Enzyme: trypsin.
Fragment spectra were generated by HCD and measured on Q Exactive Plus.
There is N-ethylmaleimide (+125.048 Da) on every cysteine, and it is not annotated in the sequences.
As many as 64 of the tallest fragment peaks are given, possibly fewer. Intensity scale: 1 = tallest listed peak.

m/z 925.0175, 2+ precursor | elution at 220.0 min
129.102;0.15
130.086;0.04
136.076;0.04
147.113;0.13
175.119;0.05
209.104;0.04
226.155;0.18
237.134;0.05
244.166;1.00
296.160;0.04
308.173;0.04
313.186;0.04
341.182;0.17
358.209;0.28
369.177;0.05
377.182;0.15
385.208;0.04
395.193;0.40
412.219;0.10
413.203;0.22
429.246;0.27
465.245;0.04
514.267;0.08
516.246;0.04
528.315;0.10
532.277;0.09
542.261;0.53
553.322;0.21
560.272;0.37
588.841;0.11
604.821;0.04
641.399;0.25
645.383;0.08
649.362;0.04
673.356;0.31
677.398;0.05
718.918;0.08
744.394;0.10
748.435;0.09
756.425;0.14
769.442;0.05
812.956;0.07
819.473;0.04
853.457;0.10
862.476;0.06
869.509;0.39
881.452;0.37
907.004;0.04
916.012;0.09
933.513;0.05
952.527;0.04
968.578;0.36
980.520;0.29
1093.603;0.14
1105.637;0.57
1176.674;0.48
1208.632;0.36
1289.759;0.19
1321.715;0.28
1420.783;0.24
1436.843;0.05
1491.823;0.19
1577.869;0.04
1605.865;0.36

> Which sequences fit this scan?
1. [Gln->pyro-Glu]-QLSTFLAHVLDLVANPK [confident]

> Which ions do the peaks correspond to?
{"129.102": "y1-18", "130.086": "y1-17", "147.113": "y1", "209.104": "internal-AH", "226.155": "y2-18", "237.134": "internal-HV", "244.166": "y2", "308.173": "internal-AHV", "341.182": "y3-17", "358.209": "y3", "385.208": "a4", "395.193": "b4-18", "412.219": "y4-17", "413.203": "b4", "429.246": "y4", "465.245": "internal-HVLD", "528.315": "y5", "532.277": "a5", "542.261": "b5-18", "553.322": "y10(2+)", "560.272": "b5", "588.841": "y11(2+)", "604.821": "b11(2+)", "641.399": "y6", "645.383": "y12(2+)", "673.356": "b6", "718.918": "y13(2+)", "744.394": "b7", "756.425": "y7", "769.442": "y14(2+)", "812.956": "y15(2+)", "853.457": "a8", "869.509": "y8", "881.452": "b8", "916.012": "prec-18(2+)", "952.527": "a9", "968.578": "y9", "980.520": "b9", "1093.603": "b10", "1105.637": "y10", "1176.674": "y11", "1208.632": "b11", "1289.759": "y12", "1321.715": "b12", "1420.783": "b13", "1491.823": "b14", "1577.869": "a15", "1605.865": "b15"}

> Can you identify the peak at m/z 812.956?
Peak m/z 812.956 -> y15(2+): the last 15 residues (STFLAHVLDLVANPK), charge 2+.